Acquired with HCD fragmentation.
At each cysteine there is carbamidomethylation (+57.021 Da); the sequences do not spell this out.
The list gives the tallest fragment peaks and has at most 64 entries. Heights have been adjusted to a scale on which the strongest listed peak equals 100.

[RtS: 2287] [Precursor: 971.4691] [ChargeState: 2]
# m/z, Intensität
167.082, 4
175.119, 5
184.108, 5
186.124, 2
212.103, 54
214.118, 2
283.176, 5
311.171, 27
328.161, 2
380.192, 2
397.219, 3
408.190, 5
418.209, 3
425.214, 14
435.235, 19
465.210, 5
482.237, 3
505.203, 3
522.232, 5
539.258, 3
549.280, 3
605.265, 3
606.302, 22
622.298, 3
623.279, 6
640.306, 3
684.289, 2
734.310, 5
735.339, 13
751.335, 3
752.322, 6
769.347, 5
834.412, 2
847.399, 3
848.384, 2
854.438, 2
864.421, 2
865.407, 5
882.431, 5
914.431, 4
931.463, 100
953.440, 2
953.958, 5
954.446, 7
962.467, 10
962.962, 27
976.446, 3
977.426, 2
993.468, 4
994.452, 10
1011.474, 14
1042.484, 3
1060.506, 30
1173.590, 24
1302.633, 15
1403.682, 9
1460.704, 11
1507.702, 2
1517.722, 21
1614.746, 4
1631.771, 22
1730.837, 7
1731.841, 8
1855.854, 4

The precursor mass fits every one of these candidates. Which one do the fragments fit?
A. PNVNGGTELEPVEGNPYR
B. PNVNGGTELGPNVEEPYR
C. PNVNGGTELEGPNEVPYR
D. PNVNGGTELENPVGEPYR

A. In terms of matched b and y ions, the counts are 25 for A, 19 for B, 21 for C and 21 for D.

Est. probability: 99%
Explained peaks:
y1 175.119
y3 435.235
y4 549.280
y5 606.302
y6 735.339
y7 834.412
y8 931.463
y9 1060.506
y10 1173.590
y11 1302.633
y12 1403.682
y13 1460.704
y14 1517.722
y15 1631.771
y16 1730.837
b2 212.103
b3 311.171
b4 425.214
b5 482.237
b6 539.258
b7 640.306
b8 769.347
b9 882.431
b10 1011.474
b15 1507.702
y3-NH3 418.209
y8-NH3 914.431
y15-NH3 1614.746
b4-NH3 408.190
b5-NH3 465.210
b6-NH3 522.232
b7-H2O 622.298
b7-NH3 623.279
b8-H2O 751.335
b8-NH3 752.322
b9-H2O 864.421
b9-NH3 865.407
b10-H2O 993.468
b10-NH3 994.452
a2 184.108
a3 283.176
a4 397.219
a9 854.438
precursor-H2O 2+ 962.467
precursor-NH3 2+ 962.962
int(NV-CO) 186.124
int(NV) 214.118
int(NVN) 328.161
y16 iso1 1731.841